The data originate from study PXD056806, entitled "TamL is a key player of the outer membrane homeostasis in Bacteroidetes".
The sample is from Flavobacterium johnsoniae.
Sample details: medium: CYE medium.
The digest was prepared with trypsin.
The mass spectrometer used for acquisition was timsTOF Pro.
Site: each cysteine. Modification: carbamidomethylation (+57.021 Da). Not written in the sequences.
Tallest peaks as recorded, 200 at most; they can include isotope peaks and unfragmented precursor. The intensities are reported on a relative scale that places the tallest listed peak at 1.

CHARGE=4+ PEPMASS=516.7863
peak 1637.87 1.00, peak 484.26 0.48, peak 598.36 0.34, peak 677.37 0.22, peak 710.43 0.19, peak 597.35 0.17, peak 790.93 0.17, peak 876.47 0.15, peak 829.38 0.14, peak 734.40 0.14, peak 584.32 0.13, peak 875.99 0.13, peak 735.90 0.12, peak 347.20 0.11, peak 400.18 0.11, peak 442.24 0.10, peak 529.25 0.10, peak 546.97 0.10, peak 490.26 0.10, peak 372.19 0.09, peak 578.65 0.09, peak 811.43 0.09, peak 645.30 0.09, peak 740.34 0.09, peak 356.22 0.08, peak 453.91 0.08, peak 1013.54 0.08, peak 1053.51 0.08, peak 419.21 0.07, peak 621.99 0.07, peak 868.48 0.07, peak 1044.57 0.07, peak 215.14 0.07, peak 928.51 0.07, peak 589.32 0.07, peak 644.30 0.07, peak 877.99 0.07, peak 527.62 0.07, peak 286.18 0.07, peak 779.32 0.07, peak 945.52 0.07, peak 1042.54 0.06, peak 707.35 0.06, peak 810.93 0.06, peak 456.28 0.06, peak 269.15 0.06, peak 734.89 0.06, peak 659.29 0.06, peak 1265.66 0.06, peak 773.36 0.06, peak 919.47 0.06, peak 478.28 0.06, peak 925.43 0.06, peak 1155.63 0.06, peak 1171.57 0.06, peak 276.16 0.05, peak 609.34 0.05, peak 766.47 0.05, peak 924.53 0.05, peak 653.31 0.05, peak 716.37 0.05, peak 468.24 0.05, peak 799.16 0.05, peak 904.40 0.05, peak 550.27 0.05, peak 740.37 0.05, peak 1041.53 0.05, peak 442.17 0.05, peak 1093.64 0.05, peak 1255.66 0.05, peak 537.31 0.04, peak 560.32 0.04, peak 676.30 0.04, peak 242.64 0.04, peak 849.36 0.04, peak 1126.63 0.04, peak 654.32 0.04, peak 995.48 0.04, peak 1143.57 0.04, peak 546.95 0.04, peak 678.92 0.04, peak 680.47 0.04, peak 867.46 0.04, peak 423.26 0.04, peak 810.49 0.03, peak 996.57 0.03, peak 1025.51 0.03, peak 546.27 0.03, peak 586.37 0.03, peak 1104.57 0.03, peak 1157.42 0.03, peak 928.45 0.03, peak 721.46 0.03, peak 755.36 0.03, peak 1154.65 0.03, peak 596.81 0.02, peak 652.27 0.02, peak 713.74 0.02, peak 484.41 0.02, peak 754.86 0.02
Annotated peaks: 276.16 [y2 +TR]; 347.20 [y3 +A]; 484.26 [y4 +H]; 242.64 [y4(2+)]; 710.43 [y6 +II]; 924.53 [y8 +DV]; 677.37 [y12(2+)]; 527.62 [y14(3+) +LN]; 1637.87 [y15 +G]; 875.99 [y16(2+) +L]; 584.32 [y16(3+)]; 597.35 [b6]; 734.40 [b14(2+)]; 790.93 [b15(2+) +I]; 945.52 [b18(2+) +HAT]; 810.93 [y15-NH3(2+)]; 867.46 [y16-NH3(2+)]; 286.18 [a3]; 442.24 [internal RADV]; 811.43 [y15-NH3(2+) iso1]
Best hit: IAELGLNSDRADVIIHATR
Chance of being right: 99%
Next best: nothing close
Elemental formula: C88H150N28O29; Theoretical neutral mass: 2063.1124 Da; Mass error: +1.8 ppm; Cleavages seen: 12 of 18; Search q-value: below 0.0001; Neutral mass: 2063.116 Da; Residues the ladder does not order: I1-E3, S8-A11, D12-V13